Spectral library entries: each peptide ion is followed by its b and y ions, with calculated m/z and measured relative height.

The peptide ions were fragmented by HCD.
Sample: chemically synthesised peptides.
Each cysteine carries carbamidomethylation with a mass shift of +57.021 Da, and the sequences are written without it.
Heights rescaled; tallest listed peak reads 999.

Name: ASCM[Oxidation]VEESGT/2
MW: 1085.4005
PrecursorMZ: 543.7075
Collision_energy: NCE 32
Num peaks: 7
120.066 599 y1
159.076 999 b2
177.087 253 y2
319.107 107 b3
466.142 247 b4
565.211 196 b5
694.253 105 b6

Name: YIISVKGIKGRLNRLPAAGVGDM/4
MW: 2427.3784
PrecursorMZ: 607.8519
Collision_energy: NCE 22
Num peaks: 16
150.058 280 y1
265.085 79 y2
277.155 151 b2
322.107 34 y3
390.239 13 b3
575.658 7 y17^3
627.391 14 b17^3
651.070 19 b18^3
670.077 27 b19^3
680.390 128 y20^3
703.100 208 b20^3
718.084 999 y21^3
722.107 230 b21^3
755.779 81 y22^3
760.450 983 b22^3
761.456 67 b7

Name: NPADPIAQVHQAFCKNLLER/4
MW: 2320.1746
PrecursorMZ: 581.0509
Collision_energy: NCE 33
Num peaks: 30
175.119 247 y1
212.103 260 b2
283.140 109 b3
304.162 113 y2
398.167 137 b4
417.246 351 y3
466.753 43 y7^2
472.579 29 y11^3
505.601 35 y12^3
530.330 450 y4
540.287 90 y8^2
571.967 244 y14^3
575.805 78 y9^2
609.661 248 y15^3
639.835 180 y10^2
642.012 679 y16^3
644.373 665 y5
680.355 112 y17^3
695.349 32 b13^2
708.364 579 y11^2
757.898 258 y12^2
772.468 155 y6
821.928 246 y13^2
857.446 999 y14^2
913.988 282 y15^2
932.498 138 y7
962.515 209 y16^2
1079.567 108 y8
1150.604 211 y9
1278.662 128 y10

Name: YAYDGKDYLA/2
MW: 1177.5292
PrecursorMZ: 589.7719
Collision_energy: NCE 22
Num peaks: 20
203.139 107 y2
235.108 660 b2
366.202 7 y3
398.171 98 b3
472.722 202 y8^2
481.229 6 y4
488.706 104 b8^2
508.240 14 y9^2
513.198 108 b4
545.248 285 b9^2
570.219 13 b5
609.324 15 y5
666.346 165 y6
698.314 17 b6
781.373 296 y7
813.341 48 b7
944.436 999 y8
976.405 487 b8
1015.473 177 y9
1089.489 118 b9

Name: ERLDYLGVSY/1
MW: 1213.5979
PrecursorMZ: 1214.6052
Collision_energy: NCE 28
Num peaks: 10
286.151 69 b2
399.235 90 b3
514.262 999 b4
677.325 168 b5
790.409 83 b6
847.431 74 b7
929.461 85 y8
946.499 151 b8
1033.531 248 b9
1085.563 563 y9

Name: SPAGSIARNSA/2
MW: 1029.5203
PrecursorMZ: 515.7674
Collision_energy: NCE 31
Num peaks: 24
177.087 29 y2
185.092 455 b2
256.129 223 b3
291.130 9 y3
313.151 106 b4
316.180 7 y6^2
370.706 8 b8^2
400.183 51 b5
423.725 7 y9^2
427.728 46 b9^2
447.231 81 y4
471.244 33 b10^2
472.251 536 y10^2
513.267 16 b6
518.268 312 y5
584.304 6 b7
631.352 228 y6
718.384 276 y7
740.405 21 b8
775.406 999 y8
846.443 977 y9
854.448 26 b9
941.480 5 b10
943.496 31 y10